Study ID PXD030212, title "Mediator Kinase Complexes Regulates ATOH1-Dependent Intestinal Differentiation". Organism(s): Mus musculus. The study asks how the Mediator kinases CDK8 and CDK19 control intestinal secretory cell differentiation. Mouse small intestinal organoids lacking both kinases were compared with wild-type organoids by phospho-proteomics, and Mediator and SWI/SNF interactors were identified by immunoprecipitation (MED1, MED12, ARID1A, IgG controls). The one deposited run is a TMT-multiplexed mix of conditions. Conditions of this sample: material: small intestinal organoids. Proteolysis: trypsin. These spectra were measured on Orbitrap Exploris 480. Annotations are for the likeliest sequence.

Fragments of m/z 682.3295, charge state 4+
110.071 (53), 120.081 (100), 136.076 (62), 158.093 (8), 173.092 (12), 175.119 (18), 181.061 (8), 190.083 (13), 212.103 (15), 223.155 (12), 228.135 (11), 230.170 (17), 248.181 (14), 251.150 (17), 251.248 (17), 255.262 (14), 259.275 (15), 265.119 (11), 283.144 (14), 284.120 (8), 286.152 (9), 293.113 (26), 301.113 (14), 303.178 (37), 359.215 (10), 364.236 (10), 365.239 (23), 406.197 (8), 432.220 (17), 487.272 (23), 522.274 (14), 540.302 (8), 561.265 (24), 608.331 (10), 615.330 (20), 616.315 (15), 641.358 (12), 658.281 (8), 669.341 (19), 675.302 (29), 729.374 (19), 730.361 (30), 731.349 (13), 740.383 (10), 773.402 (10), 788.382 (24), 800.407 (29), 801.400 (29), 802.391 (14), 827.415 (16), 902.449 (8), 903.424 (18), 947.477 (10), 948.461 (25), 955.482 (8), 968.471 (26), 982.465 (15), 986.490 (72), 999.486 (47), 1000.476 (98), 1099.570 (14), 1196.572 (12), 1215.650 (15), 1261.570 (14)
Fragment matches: 175.119 [y1], 303.178 [y2], 432.220 [y3], 561.265 [y4], 675.302 [y5], 788.382 [y6], 999.486 [y8], 359.215 [b1], 487.272 [b2], 615.330 [b3], 729.374 [b4], 800.407 [b5], 947.477 [b6], 158.093 [y1-NH3], 286.152 [y2-NH3], 658.281 [y5-NH3], 982.465 [y8-NH3], 406.197 [internal YEI], 120.081 [Imm-F], 136.076 [Imm-Y], 230.170 [whole tag]
Likeliest peptide: [+229.1629]-EQQNAFYEILN[+0.9840]M[+15.9949]PNLNEEQR (possible) or [+229.1629]-EQQNAFYEILNM[+15.9949]PN[+0.9840]LNEEQR (unlikely) or [+229.1629]-EQQ[+0.9840]NAFYEILNM[+15.9949]PNLNEEQR (unlikely) or [+229.1629]-EQQN[+0.9840]AFYEILNM[+15.9949]PNLNEEQR (unlikely)
From protein: Immunoglobulin G-binding protein A (spa, P38507); Location: 161-180; Neutral mass: 2725.289 Da